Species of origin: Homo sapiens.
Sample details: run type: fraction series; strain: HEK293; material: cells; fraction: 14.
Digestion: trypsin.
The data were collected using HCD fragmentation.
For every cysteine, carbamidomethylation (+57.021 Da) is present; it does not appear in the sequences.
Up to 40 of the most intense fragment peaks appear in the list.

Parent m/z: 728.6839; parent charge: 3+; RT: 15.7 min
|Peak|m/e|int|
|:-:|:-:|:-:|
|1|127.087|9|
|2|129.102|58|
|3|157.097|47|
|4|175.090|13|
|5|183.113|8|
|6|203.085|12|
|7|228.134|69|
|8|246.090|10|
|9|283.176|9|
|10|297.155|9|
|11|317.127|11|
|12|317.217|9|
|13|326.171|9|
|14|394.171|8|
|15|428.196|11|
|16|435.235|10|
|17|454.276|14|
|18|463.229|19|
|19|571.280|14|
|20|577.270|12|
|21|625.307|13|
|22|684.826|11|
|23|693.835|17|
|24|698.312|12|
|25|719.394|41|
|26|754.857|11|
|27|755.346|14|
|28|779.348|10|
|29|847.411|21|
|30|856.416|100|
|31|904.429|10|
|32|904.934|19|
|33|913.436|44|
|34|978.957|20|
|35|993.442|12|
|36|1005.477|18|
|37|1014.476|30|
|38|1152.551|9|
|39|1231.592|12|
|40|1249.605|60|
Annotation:
129.102 a2
157.097 b2
175.090 int. AM-CO
203.085 int. AM
228.134 b3
246.090 int. MN
317.127 int. AMN
317.217 y3
326.171 int. PVE
454.276 y4
463.229 int. PVEH
625.307 y12++
693.835 y13++
719.394 y6
847.411 y16-H2O++
856.416 y16++
904.429 y17-H2O++
904.934 y17-H2O++ 13C
913.436 y17++
978.957 y18++
1005.477 y10
1014.476 y19++
1152.551 y11
1249.605 y12
Putative peptide: GVAMNPVEHPFGGGN[Deamidated]HQHIGK
Est. probability: 0.95
Chemical formula: C95H142N30O28S | Calculated mass: 2183.0331 Da | Share of listed intensity explained: 79% | Bonds covered: 11 of 20 | From protein: Large ribosomal subunit protein uL2 (RPL8, P62917) | Precursor neutral mass: 2183.030 Da | Residues the ladder does not order: G1-V2, P6-E8, G12-N15, H16-Q17, I19-K21